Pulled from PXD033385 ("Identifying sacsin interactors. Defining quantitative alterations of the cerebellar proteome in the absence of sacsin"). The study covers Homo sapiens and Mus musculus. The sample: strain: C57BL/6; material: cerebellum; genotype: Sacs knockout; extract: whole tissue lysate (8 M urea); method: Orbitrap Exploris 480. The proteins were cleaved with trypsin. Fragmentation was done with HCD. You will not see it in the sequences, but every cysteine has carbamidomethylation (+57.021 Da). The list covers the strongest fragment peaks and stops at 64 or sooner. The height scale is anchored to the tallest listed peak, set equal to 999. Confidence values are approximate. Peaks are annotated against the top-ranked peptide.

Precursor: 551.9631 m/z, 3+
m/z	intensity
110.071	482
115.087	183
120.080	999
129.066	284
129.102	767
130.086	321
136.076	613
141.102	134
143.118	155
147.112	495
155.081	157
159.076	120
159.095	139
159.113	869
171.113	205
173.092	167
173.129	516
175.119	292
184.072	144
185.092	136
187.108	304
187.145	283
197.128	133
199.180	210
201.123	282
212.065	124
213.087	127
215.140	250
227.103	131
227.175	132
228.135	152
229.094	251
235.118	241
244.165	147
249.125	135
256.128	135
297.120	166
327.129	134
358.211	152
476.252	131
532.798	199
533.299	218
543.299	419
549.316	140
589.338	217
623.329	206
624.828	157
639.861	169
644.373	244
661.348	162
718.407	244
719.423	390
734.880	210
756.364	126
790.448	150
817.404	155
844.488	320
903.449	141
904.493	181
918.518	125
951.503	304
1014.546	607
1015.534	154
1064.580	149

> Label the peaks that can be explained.
y1 (147.11); y3 (358.21); y6 (623.33); y9 (951.50); y9(2+) (476.25); y10 (1064.58); y10(2+) (532.80); y11(2+) (589.34); y12(2+) (639.86); b2 (229.09); y1-H2O (129.10); y1-NH3 (130.09); b2-NH3 (212.07); imm(H) (110.07); imm(F) (120.08); y10(2+)+i (533.30)

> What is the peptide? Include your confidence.
NNFTLLTNLHGAPNK [confident]

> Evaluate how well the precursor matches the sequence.
Error in ppm: +2.4 (calculated m/z 551.9618).

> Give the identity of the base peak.
The ion at m/z 120.080 is imm(F), corresponding to the immonium ion of phenylalanine.